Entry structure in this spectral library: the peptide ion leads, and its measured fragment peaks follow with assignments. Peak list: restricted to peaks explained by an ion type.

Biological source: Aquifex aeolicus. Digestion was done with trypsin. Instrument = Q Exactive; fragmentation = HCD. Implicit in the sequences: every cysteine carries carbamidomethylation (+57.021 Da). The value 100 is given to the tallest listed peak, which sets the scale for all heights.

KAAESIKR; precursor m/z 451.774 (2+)
175.119 [32%] (y1+);
443.260 [40%] (parent-NH3++);
503.329 [31%] (y4+);
632.373 [21%] (y5+);
703.412 [73%] (y6+);
774.446 [100%] (y7+)
Probability: 99%

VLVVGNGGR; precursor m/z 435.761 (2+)
158.092 [5%] (y1-NH3+);
171.149 [13%] (int(VV-CO));
175.119 [9%] (y1+);
185.165 [74%] (a2+);
199.144 [7%] (int(VV));
213.160 [76%] (b2+);
312.229 [15%] (b3+);
403.205 [4%] (y4+);
443.200 [4%] (y5-NH3+);
460.226 [71%] (y5+);
542.267 [4%] (y6-NH3+);
559.295 [79%] (y6+);
641.336 [5%] (y7-NH3+);
658.363 [100%] (y7+);
771.447 [11%] (y8+)
Probability: 99%